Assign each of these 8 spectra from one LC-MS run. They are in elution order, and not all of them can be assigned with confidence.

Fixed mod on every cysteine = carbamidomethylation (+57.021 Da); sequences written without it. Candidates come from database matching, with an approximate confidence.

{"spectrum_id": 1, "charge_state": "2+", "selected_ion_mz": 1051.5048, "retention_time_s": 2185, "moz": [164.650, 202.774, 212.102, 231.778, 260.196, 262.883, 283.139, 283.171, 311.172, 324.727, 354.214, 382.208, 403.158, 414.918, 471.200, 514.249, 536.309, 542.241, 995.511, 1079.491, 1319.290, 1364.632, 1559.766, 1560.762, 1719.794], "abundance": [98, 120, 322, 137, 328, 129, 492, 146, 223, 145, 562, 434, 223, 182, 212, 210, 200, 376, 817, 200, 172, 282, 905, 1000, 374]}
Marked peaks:
260.196	y2 +IK
536.309	y4 +FE
995.511	y8
1559.766	y13
1719.794	y14 +C
283.139	b3 +APN
382.208	b4 +V
542.241	b5 +C
354.214	a4
212.102	internal PN
311.172	internal PNV
471.200	internal PNVC
1560.762	y13 iso1
Assignment: APNVCPVCAHPQAYFEIK selected as M+1 (very likely)
Elemental formula: C94H141N25O26S2; Monoisotopic mass: 2099.9921 Da; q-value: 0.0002; Neutral mass: 2100.995 Da (M+1 peak)

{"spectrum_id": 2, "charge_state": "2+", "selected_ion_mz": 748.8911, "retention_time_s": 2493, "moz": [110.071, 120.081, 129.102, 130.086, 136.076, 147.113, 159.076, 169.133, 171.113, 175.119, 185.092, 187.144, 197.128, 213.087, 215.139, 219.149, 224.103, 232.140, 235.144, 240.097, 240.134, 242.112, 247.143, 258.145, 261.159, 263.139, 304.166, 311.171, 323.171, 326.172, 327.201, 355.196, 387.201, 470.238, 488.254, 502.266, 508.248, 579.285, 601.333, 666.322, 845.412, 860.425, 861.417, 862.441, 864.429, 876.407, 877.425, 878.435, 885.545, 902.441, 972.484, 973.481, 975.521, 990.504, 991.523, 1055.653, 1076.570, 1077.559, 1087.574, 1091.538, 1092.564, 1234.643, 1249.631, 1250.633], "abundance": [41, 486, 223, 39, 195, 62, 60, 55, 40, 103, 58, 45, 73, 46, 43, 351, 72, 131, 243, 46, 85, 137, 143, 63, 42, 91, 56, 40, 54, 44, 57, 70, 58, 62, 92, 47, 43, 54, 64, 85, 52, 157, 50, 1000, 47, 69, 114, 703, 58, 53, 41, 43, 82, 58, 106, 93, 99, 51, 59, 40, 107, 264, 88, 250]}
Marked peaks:
175.119	y1 +R
232.140	y2 +G
508.248	y4 +FE
579.285	y5 +A
666.322	y6 +S
878.435	y8 +P(ox)V
991.523	y9 +I
1092.564	y10 +T
1250.633	y12 +GT
247.143	b2 +FV
304.166	b3 +G
860.425	y8-H2O
861.417	y8-NH3
387.201	b4-H2O
488.254	b5-H2O
601.333	b6-H2O
219.149	a2
159.076	internal GT
187.144	internal TI-CO
197.128	internal TI-H2O
215.139	internal TI
240.134	internal VGT-H2O
258.145	internal VGT
120.081	imm. F
Assignment: FVGTTIP(ox)VSAFEGR (likely)
Neutral mass: 1495.768 Da

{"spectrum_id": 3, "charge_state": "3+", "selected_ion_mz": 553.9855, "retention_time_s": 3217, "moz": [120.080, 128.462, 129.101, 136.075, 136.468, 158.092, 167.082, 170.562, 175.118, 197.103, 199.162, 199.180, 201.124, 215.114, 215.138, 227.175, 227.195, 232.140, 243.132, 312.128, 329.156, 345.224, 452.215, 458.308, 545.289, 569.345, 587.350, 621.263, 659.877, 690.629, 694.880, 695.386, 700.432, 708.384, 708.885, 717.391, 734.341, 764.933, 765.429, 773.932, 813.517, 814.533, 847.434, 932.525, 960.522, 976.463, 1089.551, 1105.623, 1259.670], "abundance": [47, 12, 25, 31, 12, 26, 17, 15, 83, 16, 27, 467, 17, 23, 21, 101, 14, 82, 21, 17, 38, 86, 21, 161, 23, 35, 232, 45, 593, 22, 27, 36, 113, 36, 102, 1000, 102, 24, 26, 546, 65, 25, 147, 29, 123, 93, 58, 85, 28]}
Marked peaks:
175.118	y1 +R
232.140	y2 +G
345.224	y3 +I
458.308	y4 +L
587.350	y5 +E
700.432	y6 +I
813.517	y7 +I
1105.623	y9 +YE
659.877	y11++ +GR
717.391	y12++ +N(deam)
773.932	y13++ +L
227.175	b2 +IL
847.434	b7
960.522	b8 +I
158.092	y1-NH3
215.114	y2-NH3
569.345	y5-H2O
708.384	y12-H2O++
764.933	y13-H2O++
199.180	a2
215.138	internal EI-CO
243.132	internal EI
329.156	internal N(deam)GR
136.075	imm. Y
765.429	y13-H2O++ iso1
Assignment: ILN(deam)GRYEIIELIGR (near certain)
Elemental formula: C75H126N20O22; Monoisotopic mass: 1658.9356 Da; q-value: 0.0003; Neutral mass: 1658.935 Da

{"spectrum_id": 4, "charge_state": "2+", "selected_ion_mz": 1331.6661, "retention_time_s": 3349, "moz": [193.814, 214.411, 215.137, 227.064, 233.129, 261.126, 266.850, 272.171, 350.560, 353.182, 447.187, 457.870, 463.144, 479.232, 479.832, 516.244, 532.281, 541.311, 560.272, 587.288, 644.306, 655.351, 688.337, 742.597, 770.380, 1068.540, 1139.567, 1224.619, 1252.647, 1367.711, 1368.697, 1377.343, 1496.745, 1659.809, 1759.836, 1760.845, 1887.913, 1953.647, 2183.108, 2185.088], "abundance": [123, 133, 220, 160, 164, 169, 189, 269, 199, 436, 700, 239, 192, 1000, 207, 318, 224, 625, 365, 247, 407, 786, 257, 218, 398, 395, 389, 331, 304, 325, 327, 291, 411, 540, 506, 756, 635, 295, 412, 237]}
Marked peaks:
272.171	y2 +PR
541.311	y5 +PTA
655.351	y6 +N
770.380	y7 +D
1068.540	y10 +NAI
1139.567	y11 +A
1252.647	y12 +I
1367.711	y13 +D
1759.836	y16 +TYQ
1887.913	y17 +Q
215.137	b2 +TI
532.281	b5 +PYG
1760.845	b16-H2O
447.187	internal PYGE
560.272	internal PYGEI
Assignment: TIPYGEIQTYQDIANAIDNPTAPR selected as M+1 (very likely)
Elemental formula: C117H181N31O40; Monoisotopic mass: 2660.3082 Da; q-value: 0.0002; Neutral mass: 2661.318 Da (M+1 peak)

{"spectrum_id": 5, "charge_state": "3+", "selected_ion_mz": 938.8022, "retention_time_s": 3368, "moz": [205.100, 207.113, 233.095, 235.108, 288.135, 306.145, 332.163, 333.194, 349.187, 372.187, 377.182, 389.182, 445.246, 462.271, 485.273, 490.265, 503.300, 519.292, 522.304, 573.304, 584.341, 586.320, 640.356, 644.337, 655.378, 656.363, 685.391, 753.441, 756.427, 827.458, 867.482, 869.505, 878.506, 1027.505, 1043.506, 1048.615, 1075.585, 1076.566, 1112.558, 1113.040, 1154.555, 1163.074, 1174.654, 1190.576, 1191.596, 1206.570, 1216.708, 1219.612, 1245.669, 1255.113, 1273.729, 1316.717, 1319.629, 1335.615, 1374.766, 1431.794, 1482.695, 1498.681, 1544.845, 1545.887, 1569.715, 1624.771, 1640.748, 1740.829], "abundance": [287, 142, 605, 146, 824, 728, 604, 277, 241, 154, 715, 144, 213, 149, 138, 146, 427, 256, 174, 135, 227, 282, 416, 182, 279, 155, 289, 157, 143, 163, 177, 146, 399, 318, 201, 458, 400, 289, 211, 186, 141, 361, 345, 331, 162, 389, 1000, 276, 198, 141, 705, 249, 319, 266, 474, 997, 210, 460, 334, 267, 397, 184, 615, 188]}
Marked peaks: nothing assigned
Assignment: no peptide assigned
Neutral mass: 2813.385 Da

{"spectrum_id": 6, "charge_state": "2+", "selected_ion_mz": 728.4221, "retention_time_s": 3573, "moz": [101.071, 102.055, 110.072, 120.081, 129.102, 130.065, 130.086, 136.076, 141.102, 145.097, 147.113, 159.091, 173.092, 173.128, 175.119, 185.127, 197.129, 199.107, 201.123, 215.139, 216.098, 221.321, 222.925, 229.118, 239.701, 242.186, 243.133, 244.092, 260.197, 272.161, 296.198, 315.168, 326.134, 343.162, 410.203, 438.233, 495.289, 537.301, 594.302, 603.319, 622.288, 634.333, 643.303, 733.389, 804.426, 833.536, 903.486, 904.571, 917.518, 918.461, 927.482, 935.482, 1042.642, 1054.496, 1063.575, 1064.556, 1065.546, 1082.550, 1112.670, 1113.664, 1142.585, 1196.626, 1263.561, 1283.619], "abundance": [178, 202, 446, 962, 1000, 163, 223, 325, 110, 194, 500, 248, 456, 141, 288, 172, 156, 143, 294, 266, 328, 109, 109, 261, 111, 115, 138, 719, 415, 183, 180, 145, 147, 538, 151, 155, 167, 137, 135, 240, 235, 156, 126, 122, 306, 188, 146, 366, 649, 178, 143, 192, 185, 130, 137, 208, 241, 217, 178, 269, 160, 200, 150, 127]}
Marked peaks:
147.113	y1 +K
260.197	y2 +L
833.536	y7
904.571	y8 +A
1112.670	y10 +AH
244.092	b2 +NE
343.162	b3 +V
622.288	b6 +AHA
935.482	b9 +ILS
1082.550	b10 +F
129.102	y1-H2O
130.086	y1-NH3
326.134	b3-NH3
918.461	b9-NH3
1064.556	b10-H2O
1065.546	b10-NH3
216.098	a2
315.168	a3
173.128	internal LS-CO
185.127	internal AI
201.123	internal LS
102.055	imm. E
110.072	imm. H
120.081	imm. F
1113.664	y10 iso1
Assignment: NEVAHAILSFILK selected as M+1 (near certain)
Elemental formula: C68H111N17O18; Monoisotopic mass: 1453.8293 Da; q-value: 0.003; Neutral mass: 1454.830 Da (M+1 peak)

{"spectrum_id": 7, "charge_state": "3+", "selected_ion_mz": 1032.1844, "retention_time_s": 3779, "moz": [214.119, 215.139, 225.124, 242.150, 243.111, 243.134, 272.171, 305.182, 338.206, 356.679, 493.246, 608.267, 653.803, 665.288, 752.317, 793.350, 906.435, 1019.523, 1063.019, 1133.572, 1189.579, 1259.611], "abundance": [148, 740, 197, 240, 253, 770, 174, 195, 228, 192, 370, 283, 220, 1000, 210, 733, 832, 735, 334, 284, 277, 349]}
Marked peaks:
305.182	y3 +TGK
493.246	y5 +MG
608.267	y6 +D
665.288	y7 +G
793.350	y8 +Q
906.435	y9 +L
1019.523	y10 +L
1133.572	y21++
243.134	b2 +EL
225.124	b2-H2O
338.206	b3-H2O
215.139	a2
214.119	internal NV
242.150	internal IQ
243.111	internal QN
Assignment: ELIQNTQSFIDHYTGLNVLLQGDMGTGK selected as M+2 (likely); alternatively ELIQN(deam)TQSFIDHYTGLNVLLQGDMGTGK selected as M+1 (long shot)
Neutral mass: 3093.531 Da (M+2 peak)

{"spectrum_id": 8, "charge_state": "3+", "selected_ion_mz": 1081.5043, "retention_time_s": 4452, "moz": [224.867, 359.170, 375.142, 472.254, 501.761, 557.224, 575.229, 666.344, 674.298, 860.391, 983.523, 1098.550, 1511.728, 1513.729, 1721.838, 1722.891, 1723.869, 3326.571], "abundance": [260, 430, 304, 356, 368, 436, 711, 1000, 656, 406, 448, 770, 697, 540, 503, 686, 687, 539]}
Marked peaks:
666.344	y6
983.523	y9 +AFV
1098.550	y10 +D
1511.728	y15
575.229	b6
674.298	b7 +V
860.391	b8 +W
557.224	b6-H2O
359.170	internal PFN
472.254	internal FNPL
Assignment: AESDTAVWADDPFNPLGADAVDAFVGYDALK selected as M+2 (long shot); alternatively AESDTAVWADDPFN(deam)PLGADAVDAFVGYDALK selected as M+1 (long shot)
Neutral mass: 3241.491 Da (M+2 peak)

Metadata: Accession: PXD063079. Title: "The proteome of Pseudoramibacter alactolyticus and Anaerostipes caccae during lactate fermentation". Species in the dataset: Anaerostipes caccae and Pseudoramibacter alactolyticus. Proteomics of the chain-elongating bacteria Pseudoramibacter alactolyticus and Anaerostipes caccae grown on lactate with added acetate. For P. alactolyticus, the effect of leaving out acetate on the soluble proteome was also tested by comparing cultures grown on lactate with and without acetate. Digestion was done with trypsin. The instrument was Q Exactive, and the fragmentation method was HCD.